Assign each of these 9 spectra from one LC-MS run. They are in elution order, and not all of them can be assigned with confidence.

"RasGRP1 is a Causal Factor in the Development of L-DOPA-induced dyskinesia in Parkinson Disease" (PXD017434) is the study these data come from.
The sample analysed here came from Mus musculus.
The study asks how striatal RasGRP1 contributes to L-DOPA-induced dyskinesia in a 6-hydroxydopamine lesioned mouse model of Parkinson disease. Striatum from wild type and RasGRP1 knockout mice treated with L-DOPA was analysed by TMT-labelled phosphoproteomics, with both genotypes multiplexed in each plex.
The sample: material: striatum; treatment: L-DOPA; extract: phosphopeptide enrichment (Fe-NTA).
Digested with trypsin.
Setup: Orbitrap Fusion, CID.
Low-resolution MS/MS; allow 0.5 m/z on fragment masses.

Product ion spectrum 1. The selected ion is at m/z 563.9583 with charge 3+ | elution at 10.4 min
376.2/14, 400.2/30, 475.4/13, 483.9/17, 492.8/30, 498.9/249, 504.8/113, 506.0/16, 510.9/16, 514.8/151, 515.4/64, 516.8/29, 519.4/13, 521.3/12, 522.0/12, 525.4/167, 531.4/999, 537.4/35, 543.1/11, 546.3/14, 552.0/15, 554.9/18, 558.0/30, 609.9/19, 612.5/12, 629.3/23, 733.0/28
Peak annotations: 400.2 (b5-H3PO4(2+)) | 525.4 (b2-NH3) | 558.0 (parent-H2O(3+)) | 629.3 (b3)
Match: (+229.16)-RRSST(+79.97)T(+79.97)HVK(+229.16) (long shot); else (+229.16)-RRSS(+79.97)TT(+79.97)HVK(+229.16) (long shot); else (+229.16)-RRS(+79.97)STT(+79.97)HVK(+229.16) (long shot); else (+229.16)-RRSS(+79.97)T(+79.97)THVK(+229.16) (long shot)
Precursor neutral mass: 1688.853 Da

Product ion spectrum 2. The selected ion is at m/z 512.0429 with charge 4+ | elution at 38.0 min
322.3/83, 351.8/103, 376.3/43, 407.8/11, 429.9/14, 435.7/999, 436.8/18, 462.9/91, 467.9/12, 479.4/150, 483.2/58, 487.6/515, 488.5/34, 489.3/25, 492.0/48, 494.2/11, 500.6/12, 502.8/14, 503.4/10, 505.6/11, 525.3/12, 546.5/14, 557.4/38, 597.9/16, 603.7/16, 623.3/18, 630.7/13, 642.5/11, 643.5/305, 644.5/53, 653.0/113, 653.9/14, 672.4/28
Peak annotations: 322.3 (y4(2+)) | 351.8 (b2(2+)) | 376.3 (y1) | 435.7 (b7-H3PO4(3+)) | 487.6 (parent-H3PO4(4+)) | 643.5 (y4) | 644.5 (y4+i) | 653.0 (b7-H3PO4(2+)) | 672.4 (y9(2+))
Match: (+229.16)-K(+229.16)DHRPET(+79.97)PGIK(+229.16) (near certain)
Share of listed intensity explained: 77%; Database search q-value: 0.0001; Precursor neutral mass: 2044.142 Da; Residues the ladder does not order: K1-D2, H3-T7, P8-I10

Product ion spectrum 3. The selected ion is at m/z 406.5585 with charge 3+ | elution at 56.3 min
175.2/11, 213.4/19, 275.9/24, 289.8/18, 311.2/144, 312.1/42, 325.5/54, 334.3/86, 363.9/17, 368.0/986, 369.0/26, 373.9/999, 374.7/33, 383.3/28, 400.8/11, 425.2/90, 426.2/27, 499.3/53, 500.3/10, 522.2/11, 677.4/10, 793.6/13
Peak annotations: 311.2 (y5(2+)) | 373.9 (parent-H3PO4(3+)) | 425.2 (y3) | 426.2 (y3+i) | 499.3 (b3-H3PO4) | 500.3 (b3-H3PO4+i)
Match: (+229.16)-LSS(+79.97)PVLHR (likely); else (+229.16)-LS(+79.97)SPVLHR (long shot)
Precursor neutral mass: 1216.654 Da

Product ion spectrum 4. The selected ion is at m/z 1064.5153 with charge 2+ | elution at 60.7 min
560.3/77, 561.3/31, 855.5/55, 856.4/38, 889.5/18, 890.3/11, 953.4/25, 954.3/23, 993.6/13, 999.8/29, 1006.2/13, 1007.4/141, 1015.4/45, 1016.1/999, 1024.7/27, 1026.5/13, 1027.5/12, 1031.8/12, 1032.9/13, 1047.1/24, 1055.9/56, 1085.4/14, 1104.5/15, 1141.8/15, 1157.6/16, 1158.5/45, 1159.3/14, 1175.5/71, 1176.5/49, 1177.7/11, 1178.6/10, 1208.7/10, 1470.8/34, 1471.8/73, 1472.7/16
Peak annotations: 560.3 (y3) | 561.3 (y3+i) | 855.5 (y6-H3PO4) | 856.4 (y5) | 889.5 (b6) | 890.3 (b6+i) | 953.4 (y6) | 1007.4 (y7-NH3) | 1027.5 (y8-H3PO4) | 1104.5 (b8) | 1157.6 (b9-H2O) | 1158.5 (b9-NH3) | 1159.3 (b9-NH3+i) | 1175.5 (b9) | 1176.5 (b9+i) | 1470.8 (b12-H3PO4)
Match: (+229.16)-EQSESVNTAPES(+79.97)PSK(+229.16) (very likely)
Share of listed intensity explained: 32%; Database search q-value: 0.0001; Precursor neutral mass: 2127.016 Da; Residues the ladder does not order: E1-V6, N7-T8, E11-S12, P13-K15

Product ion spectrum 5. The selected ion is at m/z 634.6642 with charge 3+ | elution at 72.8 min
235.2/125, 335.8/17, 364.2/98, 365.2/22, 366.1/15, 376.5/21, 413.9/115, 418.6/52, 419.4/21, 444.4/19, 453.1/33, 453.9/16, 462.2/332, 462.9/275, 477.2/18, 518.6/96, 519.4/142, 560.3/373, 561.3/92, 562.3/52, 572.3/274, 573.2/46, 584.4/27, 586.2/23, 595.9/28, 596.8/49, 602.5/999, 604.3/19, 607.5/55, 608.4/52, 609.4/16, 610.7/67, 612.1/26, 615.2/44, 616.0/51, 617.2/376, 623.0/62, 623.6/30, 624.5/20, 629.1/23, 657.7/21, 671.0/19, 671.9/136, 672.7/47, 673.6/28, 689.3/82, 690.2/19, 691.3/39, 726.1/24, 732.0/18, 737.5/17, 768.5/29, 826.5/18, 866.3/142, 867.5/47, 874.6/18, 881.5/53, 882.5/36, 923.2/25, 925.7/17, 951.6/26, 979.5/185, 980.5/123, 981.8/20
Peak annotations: 413.9 (y5(2+)) | 462.2 (y6(2+)) | 518.6 (y7(2+)) | 560.3 (y3) | 561.3 (y3+i) | 572.3 (b4-H3PO4) | 573.2 (b4-H3PO4+i) | 607.5 (b9(2+)) | 617.2 (y9(2+)) | 623.0 (b10-H3PO4(2+)) | 671.9 (b10(2+)) | 689.3 (y4) | 690.2 (y4+i) | 866.3 (b6) | 867.5 (b6+i) | 881.5 (b7-H3PO4) | 882.5 (b7-H3PO4+i) | 979.5 (b7) | 980.5 (b7+i)
Match: (+229.16)-SEGS(+79.97)PVLPHEPSK(+229.16) (very likely); else (+229.16)-S(+79.97)EGSPVLPHEPSK(+229.16) (long shot)
Share of listed intensity explained: 49%; Precursor neutral mass: 1900.971 Da; Residues the ladder does not order: S1-S4, P5-V6, P11-K13

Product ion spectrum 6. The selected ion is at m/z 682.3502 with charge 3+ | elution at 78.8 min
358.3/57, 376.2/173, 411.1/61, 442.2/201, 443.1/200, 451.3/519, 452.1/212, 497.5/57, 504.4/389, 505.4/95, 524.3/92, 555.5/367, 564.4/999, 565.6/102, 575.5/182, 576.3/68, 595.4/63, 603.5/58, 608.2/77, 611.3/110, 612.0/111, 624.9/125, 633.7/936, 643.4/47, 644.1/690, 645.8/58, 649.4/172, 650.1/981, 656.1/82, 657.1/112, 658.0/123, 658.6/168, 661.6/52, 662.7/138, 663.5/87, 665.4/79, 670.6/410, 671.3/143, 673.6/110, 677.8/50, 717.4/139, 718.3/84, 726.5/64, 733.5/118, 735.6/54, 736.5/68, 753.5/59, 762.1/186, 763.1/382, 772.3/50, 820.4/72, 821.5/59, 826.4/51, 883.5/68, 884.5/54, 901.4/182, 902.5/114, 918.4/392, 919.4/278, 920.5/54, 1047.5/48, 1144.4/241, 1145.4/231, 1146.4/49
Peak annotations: 376.2 (y1) | 442.2 (y7-H2O(2+)) | 451.3 (y7(2+)) | 504.4 (y2) | 505.4 (y2+i) | 564.4 (y9(2+)) | 575.5 (y3) | 595.4 (b3) | 650.1 (parent-H3PO4(3+)) | 657.1 (b10(2+)) | 733.5 (y5) | 820.4 (b6-H3PO4) | 826.4 (b14-H2O(2+)) | 883.5 (y7-H2O) | 901.4 (y7) | 902.5 (y7+i) | 918.4 (b6) | 919.4 (b6+i) | 1144.4 (b8)
Match: (+229.16)-TPS(+79.97)PPEPEPAGTAQK(+229.16) (very likely); else (+229.16)-T(+79.97)PSPPEPEPAGTAQK(+229.16) (long shot)
Share of listed intensity explained: 44%; Precursor neutral mass: 2044.029 Da; Residues the ladder does not order: T1-S3, P4-E6, P7-E8, P9-A10, G11-T12

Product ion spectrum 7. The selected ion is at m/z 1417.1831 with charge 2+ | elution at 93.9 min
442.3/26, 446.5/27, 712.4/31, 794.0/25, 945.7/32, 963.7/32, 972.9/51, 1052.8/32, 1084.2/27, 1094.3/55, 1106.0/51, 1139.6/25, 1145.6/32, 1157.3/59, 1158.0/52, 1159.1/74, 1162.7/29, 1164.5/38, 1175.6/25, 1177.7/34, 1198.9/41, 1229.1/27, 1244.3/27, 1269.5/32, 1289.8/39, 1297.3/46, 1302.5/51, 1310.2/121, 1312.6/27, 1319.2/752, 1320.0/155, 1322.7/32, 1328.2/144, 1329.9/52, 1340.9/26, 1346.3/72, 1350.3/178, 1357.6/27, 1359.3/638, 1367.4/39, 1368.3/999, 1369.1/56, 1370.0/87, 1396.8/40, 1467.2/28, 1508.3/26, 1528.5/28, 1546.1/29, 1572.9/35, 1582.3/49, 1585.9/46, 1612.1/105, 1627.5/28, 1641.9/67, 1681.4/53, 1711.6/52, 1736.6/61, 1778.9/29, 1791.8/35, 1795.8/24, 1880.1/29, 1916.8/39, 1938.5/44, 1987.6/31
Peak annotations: 442.3 (y4-H3PO4) | 712.4 (y6) | 1145.6 (y19-H3PO4(2+)) | 1368.3 (parent-H3PO4(2+)) | 1572.9 (b10) | 1641.9 (b11-H3PO4)
Match: (+229.16)-TDHGAEIVYK(+229.16)S(+79.97)PVVSGDTS(+79.97)PR (likely); else (+229.16)-TDHGAEIVYK(+229.16)S(+79.97)PVVSGDT(+79.97)SPR (long shot)
Precursor neutral mass: 2832.352 Da

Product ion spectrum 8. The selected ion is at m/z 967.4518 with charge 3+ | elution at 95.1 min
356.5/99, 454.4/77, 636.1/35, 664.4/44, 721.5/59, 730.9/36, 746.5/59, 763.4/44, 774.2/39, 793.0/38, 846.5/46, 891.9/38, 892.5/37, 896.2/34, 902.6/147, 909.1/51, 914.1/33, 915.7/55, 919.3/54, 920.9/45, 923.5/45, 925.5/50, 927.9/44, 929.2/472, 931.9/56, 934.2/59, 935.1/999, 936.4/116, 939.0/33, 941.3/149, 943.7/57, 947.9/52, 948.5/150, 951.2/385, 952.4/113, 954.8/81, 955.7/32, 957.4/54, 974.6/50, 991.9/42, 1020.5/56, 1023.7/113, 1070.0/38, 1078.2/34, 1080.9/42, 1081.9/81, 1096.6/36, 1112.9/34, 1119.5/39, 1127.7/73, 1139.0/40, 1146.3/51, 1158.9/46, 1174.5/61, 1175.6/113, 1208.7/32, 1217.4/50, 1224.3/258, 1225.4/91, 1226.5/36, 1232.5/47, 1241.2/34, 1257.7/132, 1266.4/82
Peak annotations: 454.4 (b2) | 664.4 (b4) | 935.1 (parent-H3PO4(3+)) | 941.3 (y14(2+)) | 1139.0 (b17-H3PO4(2+)) | 1175.6 (y18(2+)) | 1224.3 (y19(2+)) | 1266.4 (b19-H3PO4(2+))
Match: (+229.16)-GS(+79.97)PIVQEPEEASEPK(+229.16)EESS(+79.97)PR (likely); else (+229.16)-GS(+79.97)PIVQEPEEASEPK(+229.16)EES(+79.97)SPR (long shot); else (+229.16)-GS(+79.97)PIVQEPEEAS(+79.97)EPK(+229.16)EESSPR (long shot)
Precursor neutral mass: 2899.334 Da

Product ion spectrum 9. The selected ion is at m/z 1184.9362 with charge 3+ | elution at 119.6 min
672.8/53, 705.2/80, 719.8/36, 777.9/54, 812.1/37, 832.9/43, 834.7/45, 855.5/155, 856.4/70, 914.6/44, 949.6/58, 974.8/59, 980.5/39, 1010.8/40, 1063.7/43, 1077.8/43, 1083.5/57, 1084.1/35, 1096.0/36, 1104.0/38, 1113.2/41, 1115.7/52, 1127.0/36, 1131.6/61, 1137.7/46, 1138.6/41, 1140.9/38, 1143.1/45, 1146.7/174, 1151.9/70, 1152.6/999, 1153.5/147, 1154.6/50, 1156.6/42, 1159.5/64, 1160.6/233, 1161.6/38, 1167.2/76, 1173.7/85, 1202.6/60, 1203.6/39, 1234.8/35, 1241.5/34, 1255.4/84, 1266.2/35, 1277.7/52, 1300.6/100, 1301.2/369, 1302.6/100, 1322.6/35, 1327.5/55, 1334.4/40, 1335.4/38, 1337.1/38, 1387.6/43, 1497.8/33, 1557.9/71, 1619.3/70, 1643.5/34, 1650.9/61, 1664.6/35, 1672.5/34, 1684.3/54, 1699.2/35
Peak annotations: 834.7 (b11-H3PO4(2+)) | 855.5 (b6-H3PO4) | 856.4 (b6-H3PO4+i) | 949.6 (y6) | 1127.0 (b17-H3PO4(2+)) | 1152.6 (parent-H3PO4(3+)) | 1202.6 (y9) | 1203.6 (y9+i) | 1300.6 (y20(2+)) | 1302.6 (b20(2+)) | 1387.6 (y11)
Match: (+229.16)-LTVENS(+79.97)PK(+229.16)QETGITEGQGPVGEEEEK(+229.16) (very likely)
Share of listed intensity explained: 34%; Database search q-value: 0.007; Precursor neutral mass: 3551.787 Da; Residues the ladder does not order: L1-S6, P7-E15, G16-Q17, G18-V20, G21-K26